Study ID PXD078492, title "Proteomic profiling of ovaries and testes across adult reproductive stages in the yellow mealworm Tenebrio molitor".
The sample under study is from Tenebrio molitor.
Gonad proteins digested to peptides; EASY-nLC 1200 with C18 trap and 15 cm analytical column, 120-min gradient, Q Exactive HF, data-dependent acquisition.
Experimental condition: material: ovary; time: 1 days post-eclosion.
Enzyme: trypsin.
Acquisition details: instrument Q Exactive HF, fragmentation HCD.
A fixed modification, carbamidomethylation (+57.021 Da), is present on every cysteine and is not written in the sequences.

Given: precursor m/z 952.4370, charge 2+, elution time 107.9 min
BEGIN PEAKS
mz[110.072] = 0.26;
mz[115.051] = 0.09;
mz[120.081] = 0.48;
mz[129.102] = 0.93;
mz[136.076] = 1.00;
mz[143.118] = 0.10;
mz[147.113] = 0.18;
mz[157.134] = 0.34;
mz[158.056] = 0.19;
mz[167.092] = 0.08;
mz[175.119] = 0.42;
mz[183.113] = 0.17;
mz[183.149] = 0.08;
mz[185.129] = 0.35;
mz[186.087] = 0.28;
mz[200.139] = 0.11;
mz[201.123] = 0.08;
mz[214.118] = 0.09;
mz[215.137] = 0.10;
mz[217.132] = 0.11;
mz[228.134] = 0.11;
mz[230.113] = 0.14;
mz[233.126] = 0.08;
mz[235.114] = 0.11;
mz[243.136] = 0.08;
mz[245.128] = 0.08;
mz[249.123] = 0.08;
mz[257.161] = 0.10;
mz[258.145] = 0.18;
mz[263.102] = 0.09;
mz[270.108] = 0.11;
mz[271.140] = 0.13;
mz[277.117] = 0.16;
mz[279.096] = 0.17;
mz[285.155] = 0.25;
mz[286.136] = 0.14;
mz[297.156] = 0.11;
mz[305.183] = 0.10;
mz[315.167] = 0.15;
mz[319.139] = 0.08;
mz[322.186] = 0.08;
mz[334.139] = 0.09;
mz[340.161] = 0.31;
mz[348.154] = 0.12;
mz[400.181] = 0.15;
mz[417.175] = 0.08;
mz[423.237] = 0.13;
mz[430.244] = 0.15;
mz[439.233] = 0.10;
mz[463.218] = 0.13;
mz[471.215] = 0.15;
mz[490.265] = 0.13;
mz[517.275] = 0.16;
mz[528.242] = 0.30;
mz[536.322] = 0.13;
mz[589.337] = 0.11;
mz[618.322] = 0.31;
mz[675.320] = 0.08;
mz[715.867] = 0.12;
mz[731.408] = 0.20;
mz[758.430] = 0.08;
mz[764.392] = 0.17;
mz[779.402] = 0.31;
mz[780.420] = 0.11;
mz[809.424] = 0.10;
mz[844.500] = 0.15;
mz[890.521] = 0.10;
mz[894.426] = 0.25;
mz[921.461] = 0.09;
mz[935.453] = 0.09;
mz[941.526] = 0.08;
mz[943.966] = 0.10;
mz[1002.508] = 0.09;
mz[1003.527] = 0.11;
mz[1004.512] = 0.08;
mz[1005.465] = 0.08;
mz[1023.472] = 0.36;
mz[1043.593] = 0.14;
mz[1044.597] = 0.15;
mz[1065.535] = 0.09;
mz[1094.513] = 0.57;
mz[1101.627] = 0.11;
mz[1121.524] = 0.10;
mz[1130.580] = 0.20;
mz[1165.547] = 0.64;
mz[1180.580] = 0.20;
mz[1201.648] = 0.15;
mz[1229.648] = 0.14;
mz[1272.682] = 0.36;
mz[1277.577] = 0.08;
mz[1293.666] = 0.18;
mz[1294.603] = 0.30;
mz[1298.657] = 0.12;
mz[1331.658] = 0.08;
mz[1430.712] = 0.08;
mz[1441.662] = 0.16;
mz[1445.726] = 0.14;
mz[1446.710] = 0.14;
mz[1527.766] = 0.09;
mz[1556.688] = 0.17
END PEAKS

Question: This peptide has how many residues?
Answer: Residues: 16.

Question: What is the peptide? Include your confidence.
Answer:
1. ALYDFEAAEDNELTFR | confident, 99%

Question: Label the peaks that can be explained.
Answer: y(1) 175.119; y(2) 322.186; y(3) 423.237; y(4) 536.322; y(6) 779.402; y(7) 894.426; y(8) 1023.472; y(9) 1094.513; y(10) 1165.547; y(11) 1294.603; y(12) 1441.662; y(13) 1556.688; b(2) 185.129; b(4) 463.218; y(8)-18 1005.465; y(11)-17 1277.577; a(2) 157.134; internal-FEA 348.154; imm. F 120.081; imm. Y 136.076

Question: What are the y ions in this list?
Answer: y1, y2, y3, y4, y6, y7, y8, y9, y10, y11, y12 and y13.

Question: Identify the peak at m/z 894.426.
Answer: m/z 894.426 is y(7): the last 7 residues (DNELTFR), charge 1+.

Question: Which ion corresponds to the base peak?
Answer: The peak at m/z 136.076 is the ion imm. Y, which here means the immonium ion of tyrosine.

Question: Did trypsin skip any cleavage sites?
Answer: Count: 0.